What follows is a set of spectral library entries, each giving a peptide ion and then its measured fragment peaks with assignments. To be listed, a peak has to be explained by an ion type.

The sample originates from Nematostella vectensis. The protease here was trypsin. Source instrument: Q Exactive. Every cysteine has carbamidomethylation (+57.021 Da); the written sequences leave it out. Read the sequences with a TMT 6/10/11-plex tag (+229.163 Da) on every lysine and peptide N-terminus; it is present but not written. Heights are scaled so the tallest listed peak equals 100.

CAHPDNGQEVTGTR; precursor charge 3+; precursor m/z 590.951
110.071 : 37 "immonium H"
112.087 : 4 "immonium R-17"
158.092 : 5 "y_1-17"
175.118 : 17 "y_1"
185.091 : 9 "internal PD-28"
213.086 : 21 "internal PD"
230.169 : 6 "intact tag"
259.139 : 3 "y_2-17"
316.160 : 4 "y_3-17"
327.129 : 9 "internal PDN"
333.187 : 10 "y_3"
362.204 : 4 "a_1"
384.150 : 6 "internal PDNG"
390.199 : 27 "b_1"
417.207 : 5 "y_4-17"
433.242 : 17 "a_2"
461.236 : 57 "b_2"
512.209 : 3 "internal PDNGQ"
533.303 : 20 "y_5"
570.300 : 100 "a_3"
584.944 : 2 "precursor-18^3"
598.295 : 88 "b_3"
641.250 : 2 "internal PDNGQE"
644.334 : 4 "y_6-18"
662.344 : 23 "y_6"
772.392 : 2 "y_7-18"
773.375 : 4 "y_7-17"
790.402 : 8 "y_7"
810.374 : 26 "b_5"
830.396 : 2 "y_8-17"
847.423 : 19 "y_8"
896.422 : 3 "a_6"
924.416 : 8 "b_6"
944.440 : 7 "y_9-17"
961.465 : 26 "y_9"
981.438 : 13 "b_7"
1059.467 : 7 "y_10-17"
1076.493 : 17 "y_10"
1081.500 : 3 "a_8"
1092.469 : 3 "b_8-17"
1109.496 : 8 "b_8"
1156.520 : 9 "y_11-17"
1173.545 : 19 "y_11"
1221.511 : 4 "b_9-17"
1238.537 : 8 "b_9"
Confidence in the match: 0.99

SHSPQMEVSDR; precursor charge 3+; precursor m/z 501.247
101.071 : 9 "immonium Q"
102.055 : 4 "immonium E"
104.053 : 9 "immonium M"
110.071 : 15 "immonium H"
112.087 : 7 "immonium R-17"
157.097 : 7 "internal SP-28"
167.081 : 6 "internal SP-18"
175.118 : 85 "y_1"
185.091 : 8 "internal SP"
203.065 : 4 "internal SD"
226.118 : 39 "internal PQ"
230.169 : 21 "intact tag"
233.094 : 4 "internal ME-28"
261.089 : 12 "internal ME"
273.118 : 7 "y_2-17"
289.206 : 6 "a_1"
290.145 : 5 "y_2"
317.201 : 30 "b_1"
357.157 : 3 "internal PQM"
360.150 : 12 "y_3-17"
377.176 : 24 "y_3"
426.264 : 83 "a_2"
436.249 : 8 "b_2-18"
454.259 : 100 "b_2"
459.217 : 4 "y_4-17"
476.244 : 40 "y_4"
486.199 : 3 "internal PQME"
513.296 : 40 "a_3"
523.280 : 39 "b_3-18"
541.291 : 96 "b_3"
587.276 : 10 "y_5-18"
605.286 : 39 "y_5"
620.332 : 11 "b_4-18"
736.326 : 72 "y_6"
738.406 : 21 "a_5"
748.391 : 20 "b_5-18"
766.401 : 48 "b_5"
846.374 : 12 "y_7-18"
847.358 : 34 "y_7-17"
864.384 : 23 "y_7"
897.440 : 4 "b_6"
944.411 : 11 "y_8-17"
961.436 : 21 "y_8"
1026.484 : 4 "b_7"
Confidence in the match: 0.99

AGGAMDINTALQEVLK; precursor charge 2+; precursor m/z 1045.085
104.052 : 6 "immonium M"
230.167 : 100 "intact tag"
273.209 : 10 "a_1"
301.203 : 16 "b_1"
376.271 : 75 "y_1"
415.246 : 8 "b_3"
486.281 : 17 "b_4"
489.354 : 23 "y_2"
588.420 : 18 "y_3"
617.321 : 9 "b_5"
717.461 : 15 "y_4"
732.345 : 55 "b_6"
845.429 : 13 "b_7"
845.520 : 12 "y_5"
958.600 : 11 "y_6"
959.470 : 13 "b_8"
1029.637 : 10 "y_7"
1060.518 : 15 "b_9"
1113.543 : 15 "b_10-18"
1131.554 : 14 "b_10"
1244.637 : 9 "b_11"
1357.808 : 11 "y_10"
1372.694 : 7 "b_12"
1501.738 : 9 "b_13"
Confidence in the match: 0.99

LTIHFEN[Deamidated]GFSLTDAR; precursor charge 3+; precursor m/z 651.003
102.054 : 1 "immonium E"
110.070 : 100 "immonium H"
111.072 : 4 "immonium H M+1"
112.086 : 2 "immonium R-17"
120.079 : 38 "immonium F"
158.090 : 4 "y_1-17"
173.126 : 2 "internal SL-28"
175.117 : 14 "y_1"
201.121 : 2 "internal SL"
229.126 : 3 "y_2-17"
230.167 : 9 "intact tag"
246.153 : 47 "y_2"
249.120 : 3 "internal FE-28"
257.137 : 2 "internal HF-28"
277.115 : 3 "internal FE"
285.131 : 2 "internal HF"
292.126 : 1 "internal GFS"
315.255 : 2 "a_1"
343.250 : 6 "b_1"
361.178 : 2 "y_3"
426.286 : 2 "b_2-18"
444.296 : 20 "b_2"
462.225 : 2 "y_4"
529.385 : 8 "a_3"
539.370 : 5 "b_3-18"
557.379 : 45 "b_3"
575.307 : 3 "y_5"
645.330 : 1 "b_9^2"
662.339 : 6 "y_6"
666.441 : 8 "a_4"
679.841 : 2 "b_10-18^2"
694.436 : 40 "b_4"
809.401 : 3 "y_7"
813.507 : 2 "a_5"
841.505 : 4 "b_5"
866.426 : 16 "y_8"
964.422 : 1 "y_9-17"
970.542 : 6 "b_6"
981.450 : 10 "y_9"
1085.569 : 3 "b_7"
1092.479 : 1 "y_10-18"
1110.496 : 5 "y_10"
1142.590 : 3 "b_8"
1257.557 : 3 "y_11"
Confidence in the match: 0.99

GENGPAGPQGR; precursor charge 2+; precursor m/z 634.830
101.070 : 13 "immonium Q"
112.086 : 19 "immonium R-17"
157.107 : 9 "y_1-18"
175.118 : 68 "y_1"
215.112 : 12 "y_2-17"
226.117 : 26 "internal PQ"
230.169 : 100 "intact tag"
232.139 : 18 "y_2"
259.195 : 8 "a_1"
283.139 : 16 "internal GPQ"
287.190 : 33 "b_1"
388.237 : 24 "a_2"
416.233 : 48 "b_2"
440.224 : 28 "y_4-17"
457.250 : 34 "y_4"
497.245 : 23 "y_5-17"
502.280 : 11 "a_3"
514.272 : 28 "y_5"
530.276 : 37 "b_3"
559.300 : 11 "a_4"
585.306 : 11 "y_6"
587.296 : 58 "b_4"
682.360 : 44 "y_7"
684.348 : 14 "b_5"
722.354 : 13 "y_8-17"
727.389 : 27 "a_6"
739.381 : 53 "y_8"
755.385 : 60 "b_6"
784.411 : 9 "a_7"
795.382 : 13 "b_7-17"
812.406 : 84 "b_7"
836.396 : 21 "y_9-17"
853.424 : 70 "y_9"
982.470 : 22 "y_10"
1037.519 : 12 "b_9"
Confidence in the match: 0.99

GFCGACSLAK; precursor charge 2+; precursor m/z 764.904
120.081 : 3 "immonium F"
133.043 : 4 "immonium C(cam)"
230.169 : 100 "intact tag"
259.196 : 7 "a_1"
287.190 : 26 "b_1"
289.095 : 4 "internal CGA"
376.274 : 53 "y_1"
406.264 : 19 "a_2"
434.258 : 21 "b_2"
447.311 : 37 "y_2"
560.394 : 13 "y_3"
566.294 : 13 "a_3"
594.289 : 16 "b_3"
647.426 : 21 "y_4"
651.310 : 13 "b_4"
694.351 : 14 "a_5"
722.346 : 19 "b_5"
807.456 : 20 "y_5"
854.381 : 11 "a_6"
878.492 : 7 "y_6"
882.376 : 21 "b_6"
935.514 : 21 "y_7"
941.413 : 8 "a_7"
951.395 : 4 "b_7-18"
969.408 : 26 "b_7"
1054.496 : 12 "a_8"
1064.483 : 5 "b_8-18"
1082.492 : 27 "b_8"
1095.544 : 17 "y_8"
1125.535 : 4 "a_9"
1153.528 : 25 "b_9"
1242.613 : 9 "y_9"
Confidence in the match: 0.99